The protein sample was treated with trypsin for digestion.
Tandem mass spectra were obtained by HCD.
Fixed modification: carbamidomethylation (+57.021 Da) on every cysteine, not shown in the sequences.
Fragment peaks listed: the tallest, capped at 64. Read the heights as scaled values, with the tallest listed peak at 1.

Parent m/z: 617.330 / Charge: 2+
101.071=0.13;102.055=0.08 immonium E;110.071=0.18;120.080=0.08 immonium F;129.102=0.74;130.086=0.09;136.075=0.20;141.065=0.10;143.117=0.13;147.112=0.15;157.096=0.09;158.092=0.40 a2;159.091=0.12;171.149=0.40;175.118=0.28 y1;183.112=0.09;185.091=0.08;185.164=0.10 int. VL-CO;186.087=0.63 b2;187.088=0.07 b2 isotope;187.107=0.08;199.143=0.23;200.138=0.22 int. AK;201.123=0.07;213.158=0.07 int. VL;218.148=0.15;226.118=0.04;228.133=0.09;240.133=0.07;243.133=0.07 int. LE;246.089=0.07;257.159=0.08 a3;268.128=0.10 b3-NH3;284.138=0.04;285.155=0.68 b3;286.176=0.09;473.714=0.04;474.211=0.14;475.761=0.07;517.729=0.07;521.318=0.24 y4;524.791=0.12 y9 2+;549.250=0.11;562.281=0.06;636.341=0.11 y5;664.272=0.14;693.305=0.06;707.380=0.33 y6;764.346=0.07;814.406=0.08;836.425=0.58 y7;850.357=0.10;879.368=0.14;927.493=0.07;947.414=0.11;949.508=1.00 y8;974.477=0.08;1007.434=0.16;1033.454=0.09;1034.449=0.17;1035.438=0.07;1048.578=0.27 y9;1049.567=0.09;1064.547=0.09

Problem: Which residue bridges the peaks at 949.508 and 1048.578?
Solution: The gap amounts to 99.070; the matching residue is valine (V) at residue mass 99.068.

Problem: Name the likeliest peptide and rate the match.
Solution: NAVLEADFAKR [0.99]

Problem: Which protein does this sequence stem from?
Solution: Proteasome subunit beta type-7 (PSMB7, Q99436), residues 22 to 32.

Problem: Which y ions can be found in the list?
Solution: y1, y4, y5, y6, y7, y8 and y9.

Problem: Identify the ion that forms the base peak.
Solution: The ion y8 accounts for m/z 949.508: the last 8 residues (LEADFAKR), charge 1+.

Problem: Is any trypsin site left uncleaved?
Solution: Cleavage was missed after K10, for a total of 1.